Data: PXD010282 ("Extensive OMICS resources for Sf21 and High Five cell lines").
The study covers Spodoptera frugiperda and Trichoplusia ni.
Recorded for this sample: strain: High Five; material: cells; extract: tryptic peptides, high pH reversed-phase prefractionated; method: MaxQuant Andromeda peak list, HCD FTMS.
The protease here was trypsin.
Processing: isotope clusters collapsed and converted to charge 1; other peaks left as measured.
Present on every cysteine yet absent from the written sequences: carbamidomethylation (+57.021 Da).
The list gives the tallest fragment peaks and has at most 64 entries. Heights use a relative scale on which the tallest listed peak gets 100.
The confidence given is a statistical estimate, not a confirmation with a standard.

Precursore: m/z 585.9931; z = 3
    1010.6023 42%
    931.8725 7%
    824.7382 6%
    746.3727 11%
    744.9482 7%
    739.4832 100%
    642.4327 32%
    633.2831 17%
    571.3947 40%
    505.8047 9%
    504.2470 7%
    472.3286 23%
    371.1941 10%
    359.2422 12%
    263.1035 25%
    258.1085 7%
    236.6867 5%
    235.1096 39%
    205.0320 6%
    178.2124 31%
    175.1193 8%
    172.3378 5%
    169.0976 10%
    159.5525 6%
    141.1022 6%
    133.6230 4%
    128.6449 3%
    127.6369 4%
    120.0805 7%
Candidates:
* DFLQELPSSPAVIALR (confident)
Chemical formula: C80H130N20O24
Calculated monoisotopic mass: 1754.9567 Da
Backbone bonds with an ion: 9 of 15
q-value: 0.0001
Protein match: Cytosolic Fe-S cluster assembly factor NUBP1 homolog (LOC113498104, A0A7E5VZS9)
Protein positions: 287-302
Order taken from the database: D1-F2, L3-Q4, E5-L6, P7-S9, A14-L15
Interpreted peaks:
175.1193 → y1
359.2422 → y3
472.3286 → y4
571.3947 → y5
642.4327 → y6
739.4832 → y7
1010.6023 → y10
505.8047 → y10++
263.1035 → b2
504.2470 → b4
746.3727 → b6
235.1096 → a2
141.1022 → internal PA-CO
169.0976 → internal PA
258.1085 → internal QE
371.1941 → internal LQE
120.0805 → immonium F